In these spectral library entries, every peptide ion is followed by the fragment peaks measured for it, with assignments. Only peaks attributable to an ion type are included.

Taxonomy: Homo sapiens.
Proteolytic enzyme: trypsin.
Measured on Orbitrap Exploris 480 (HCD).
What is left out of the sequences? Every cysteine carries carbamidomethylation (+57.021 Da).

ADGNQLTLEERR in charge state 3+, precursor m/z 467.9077
159.076	18	a2
175.119	11	y1
187.071	21	b2
287.099	4	int. DGN
300.130	4	int. GNQ
331.220	5	y2
351.698	5	y5²⁺
402.222	14	y6²⁺
458.764	25	y7²⁺
513.790	3	y8-H2O²⁺
514.281	10	y8-NH3²⁺
522.793	17	y8²⁺
579.814	9	y9²⁺
599.814	10	y10-NH3²⁺
608.325	100	y10²⁺
656.833	6	y11-H2O²⁺
657.329	7	y11-NH3²⁺
665.839	49	y11²⁺
786.413	6	y6-NH3
Estimated probability: 0.99